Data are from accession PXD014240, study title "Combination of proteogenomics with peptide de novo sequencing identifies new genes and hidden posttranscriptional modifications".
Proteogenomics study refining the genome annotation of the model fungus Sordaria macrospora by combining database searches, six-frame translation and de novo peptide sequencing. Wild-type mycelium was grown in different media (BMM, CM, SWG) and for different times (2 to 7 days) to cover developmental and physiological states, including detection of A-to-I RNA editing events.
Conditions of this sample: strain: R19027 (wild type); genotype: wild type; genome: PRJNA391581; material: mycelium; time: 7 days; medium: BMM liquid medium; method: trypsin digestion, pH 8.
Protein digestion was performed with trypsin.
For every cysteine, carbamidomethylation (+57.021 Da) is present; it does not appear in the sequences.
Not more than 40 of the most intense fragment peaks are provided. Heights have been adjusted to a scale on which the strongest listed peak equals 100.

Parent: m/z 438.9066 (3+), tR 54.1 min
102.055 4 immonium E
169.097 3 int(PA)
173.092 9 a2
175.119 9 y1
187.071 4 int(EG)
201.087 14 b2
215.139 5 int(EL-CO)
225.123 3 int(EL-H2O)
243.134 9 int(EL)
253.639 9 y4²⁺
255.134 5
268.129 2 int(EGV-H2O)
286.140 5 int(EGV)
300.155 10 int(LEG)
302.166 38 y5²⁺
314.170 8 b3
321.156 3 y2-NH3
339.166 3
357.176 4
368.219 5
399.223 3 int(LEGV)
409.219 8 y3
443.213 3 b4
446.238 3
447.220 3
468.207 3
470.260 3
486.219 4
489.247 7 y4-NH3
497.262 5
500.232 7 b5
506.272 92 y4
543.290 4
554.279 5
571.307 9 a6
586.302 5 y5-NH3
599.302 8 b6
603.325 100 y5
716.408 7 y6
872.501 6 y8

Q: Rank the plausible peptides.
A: AELEGVLPPAYR
Match probability: 99%
Alternative assignments: none in contention

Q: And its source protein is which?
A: Uncharacterized protein (SMACR_07351, A0A8S8ZNR5), residues 631 to 642.